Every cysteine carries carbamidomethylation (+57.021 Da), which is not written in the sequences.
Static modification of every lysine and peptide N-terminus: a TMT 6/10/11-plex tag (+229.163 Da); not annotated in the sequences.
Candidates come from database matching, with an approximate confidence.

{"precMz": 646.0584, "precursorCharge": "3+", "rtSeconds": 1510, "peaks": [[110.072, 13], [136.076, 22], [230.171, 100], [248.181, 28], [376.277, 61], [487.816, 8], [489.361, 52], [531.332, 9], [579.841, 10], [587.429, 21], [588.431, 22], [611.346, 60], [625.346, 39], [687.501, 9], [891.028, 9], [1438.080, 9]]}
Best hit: KVVGCSCVVIK (99%)
Theoretical neutral mass: 1935.1618 Da
Explained intensity: 65%
Bond coverage: 5 of 10
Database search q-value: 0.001
Source protein: 40S ribosomal protein S12 (rps12, Q6PC90)
Protein's organism: Danio rerio
Observed mass: 1935.153 Da
Residues whose order the peaks leave open: V2-C7
Peaks accounted for:
y1	376.277
y2	489.361
y3	588.431
y4	687.501
b1	587.429
b7++	625.346
whole tag	230.171

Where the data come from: In terms of species, the sample is from Danio rerio. Enzymatic digestion was performed using trypsin. The mass spectrometer used for acquisition was Q Exactive.